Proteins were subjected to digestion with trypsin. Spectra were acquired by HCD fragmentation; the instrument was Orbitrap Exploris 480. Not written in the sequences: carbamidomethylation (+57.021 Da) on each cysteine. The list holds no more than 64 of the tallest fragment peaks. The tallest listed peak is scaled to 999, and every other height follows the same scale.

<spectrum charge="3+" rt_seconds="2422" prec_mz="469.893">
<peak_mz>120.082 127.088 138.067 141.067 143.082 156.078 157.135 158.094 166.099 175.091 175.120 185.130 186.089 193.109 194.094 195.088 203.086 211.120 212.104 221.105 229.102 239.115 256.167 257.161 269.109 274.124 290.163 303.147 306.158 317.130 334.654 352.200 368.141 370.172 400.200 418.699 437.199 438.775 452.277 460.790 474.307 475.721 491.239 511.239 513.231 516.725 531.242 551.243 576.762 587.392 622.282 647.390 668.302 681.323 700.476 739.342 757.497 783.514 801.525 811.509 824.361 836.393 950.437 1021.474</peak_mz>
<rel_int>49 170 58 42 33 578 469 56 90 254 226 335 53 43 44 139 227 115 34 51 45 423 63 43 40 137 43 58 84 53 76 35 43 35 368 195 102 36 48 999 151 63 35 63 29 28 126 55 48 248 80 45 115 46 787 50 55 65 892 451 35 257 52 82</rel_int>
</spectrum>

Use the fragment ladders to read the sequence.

A precursor at m/z 469.893 with charge 3+ means a neutral mass of 1406.657 Da.

Stepping through the y ions from the C-terminus, beginning from water plus a proton (19.018):
y1 156.078: +137.060 = H
y2 303.147: +147.069 = F
y3 400.200: +97.053 = P
y4 531.242: +131.042 = M
y5 668.302: +137.060 = H
y6 739.342: +71.040 = A
y7 836.393: +97.051 = P
y8 950.437: +114.044 = N
y9 1021.474: +71.037 = A
What is left from the last y ion to MH+: 386.19 = a gap of unknown composition

b series, read from the N-terminus, starting from a proton (1.007):
b2 185.130: +184.123 = a gap that could be A + L/I
b3 256.167: +71.037 = A

Joining the ladders at b 256.167 and y 1021.474: 131.03 = M

These singly charged ions give only part of the sequence: (184.123 Da)AMANPAHMPFH.

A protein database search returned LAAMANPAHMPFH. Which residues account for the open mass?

184.123 Da is LA, whose residues add up to 184.121.
Calculated mass 1406.659 Da; observed 1406.657 Da.

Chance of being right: 99%
What each peak is: y1 at 156.078 | y2 at 303.147 | y3 at 400.200 | y4 at 531.242 | y5 at 668.302 | y5++ at 334.654 | y6 at 739.342 | y6++ at 370.172 | y7 at 836.393 | y7++ at 418.699 | y8 at 950.437 | y8++ at 475.721 | y9 at 1021.474 | y9++ at 511.239 | y10++ at 576.762 | b2 at 185.130 | b3 at 256.167 | y1-H2O at 138.067 | y4-H2O at 513.231 | a2 at 157.135 | int AAM at 274.124 | int PAH at 306.158 | int MAN at 317.130 | int PAHM at 437.199 | int PAHMPF at 681.323 | imm. F at 120.082